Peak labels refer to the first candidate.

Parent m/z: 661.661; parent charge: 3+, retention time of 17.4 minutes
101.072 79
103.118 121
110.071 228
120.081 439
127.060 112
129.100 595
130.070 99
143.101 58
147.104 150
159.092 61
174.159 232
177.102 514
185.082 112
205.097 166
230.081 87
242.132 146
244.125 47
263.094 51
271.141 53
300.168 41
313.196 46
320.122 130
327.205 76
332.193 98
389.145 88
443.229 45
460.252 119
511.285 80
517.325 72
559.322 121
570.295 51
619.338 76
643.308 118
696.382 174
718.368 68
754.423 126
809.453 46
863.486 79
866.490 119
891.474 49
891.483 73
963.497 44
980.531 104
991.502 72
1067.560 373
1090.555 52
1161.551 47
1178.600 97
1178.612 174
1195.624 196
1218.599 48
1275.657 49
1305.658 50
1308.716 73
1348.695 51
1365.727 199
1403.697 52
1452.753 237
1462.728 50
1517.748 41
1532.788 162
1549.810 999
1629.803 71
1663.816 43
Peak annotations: {"y3 +GQK": 332.19, "y4 +Q": 460.25, "y5 +V": 559.32, "y6 +H": 696.38, "y7 +L": 809.45, "y8 +G": 866.49, "y9 +N": 980.53, "y10 +S": 1067.56, "y11 +Q": 1195.62, "y12 +L": 1308.72, "y13 +G": 1365.73, "y14 +S": 1452.75, "y15 +P": 1549.81, "b2 +GF": 205.10, "b3 +D": 320.12, "y4-NH3": 443.23, "y9-NH3": 963.50, "y11-NH3": 1178.60, "y13-NH3": 1348.70, "y14-NH3(2+)": 718.37, "y15-NH3": 1532.79, "a2": 177.10, "imm. Q": 101.07, "imm. H": 110.07, "imm. F": 120.08}
Match: GFDNPSGLQSNGLHVQGQK 0.99
Molecular formula: C84H131N27O29 | Theoretical neutral mass: 1981.9606 Da | Bond coverage: 15 of 18 | Order taken from the database: G1-F2, G17-K19

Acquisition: The protease here was trypsin.